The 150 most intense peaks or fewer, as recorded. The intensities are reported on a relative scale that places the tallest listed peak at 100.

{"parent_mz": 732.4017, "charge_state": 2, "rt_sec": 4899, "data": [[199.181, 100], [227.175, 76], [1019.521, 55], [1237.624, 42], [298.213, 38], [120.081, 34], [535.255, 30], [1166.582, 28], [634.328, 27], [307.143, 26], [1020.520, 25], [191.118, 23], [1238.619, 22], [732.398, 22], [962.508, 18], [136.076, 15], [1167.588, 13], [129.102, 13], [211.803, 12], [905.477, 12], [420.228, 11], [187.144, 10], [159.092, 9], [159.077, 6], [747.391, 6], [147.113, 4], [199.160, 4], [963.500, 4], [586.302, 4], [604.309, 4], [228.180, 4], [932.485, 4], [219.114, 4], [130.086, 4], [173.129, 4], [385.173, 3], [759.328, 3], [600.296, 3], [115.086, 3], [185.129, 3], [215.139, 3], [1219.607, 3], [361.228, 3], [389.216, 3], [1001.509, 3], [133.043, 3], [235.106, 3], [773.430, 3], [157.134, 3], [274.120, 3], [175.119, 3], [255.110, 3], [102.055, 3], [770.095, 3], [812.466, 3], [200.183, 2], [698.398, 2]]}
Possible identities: {"IIAFGGGTIVDIC(cam)K": "99%"}
Mods: carbamidomethylation on C13; Calculated monoisotopic mass: 1462.7854 Da; Explained intensity: 85%; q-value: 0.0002; Protein: 4-hydroxybutyrate dehydrogenase (4-hydroxybutanoate:NAD+ oxidoreductase) (4hbD, Q185L3); Location: 82-95; Species: Clostridioides difficile; Measured neutral mass: 1462.789 Da; Order taken from the database: G7-I9
Matched peaks: 120.081 = F immonium | 129.102 = y1-H2O | 130.086 = y1-NH3 | 133.043 = C(cam) immonium | 147.113 = y1 | 157.134 = int(IA-CO) | 159.077 = int(GT) | 185.129 = int(IA) | 187.144 = int(TI-CO) | 191.118 = int(AF-CO) | 199.181 = a2 | 200.183 = a2+i | 215.139 = int(TI) | 219.114 = int(AF) | 227.175 = b2 | 228.180 = b2+i | 274.120 = int(IC(cam)) | 298.213 = b3 | 307.143 = y2 | 389.216 = int(IAFG) | 420.228 = y3 | 535.255 = y4 | 634.328 = y5 | 732.398 = precursor²⁺ | 812.466 = b9-H2O | 905.477 = y8 | 1001.509 = y10-H2O | 1019.521 = y10 | 1020.520 = y10+i | 1166.582 = y11 | 1167.588 = y11+i | 1219.607 = y12-H2O | 1237.624 = y12 | 1238.619 = y12+i

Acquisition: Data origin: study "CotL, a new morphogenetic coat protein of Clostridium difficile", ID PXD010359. The sample is from Clostridioides difficile 630. Recorded for this sample: strain: 630; material: spores; extract: total spore proteins, urea 8 M. enzyme=trypsin. Spectra were acquired by HCD fragmentation; the instrument was Q Exactive HF.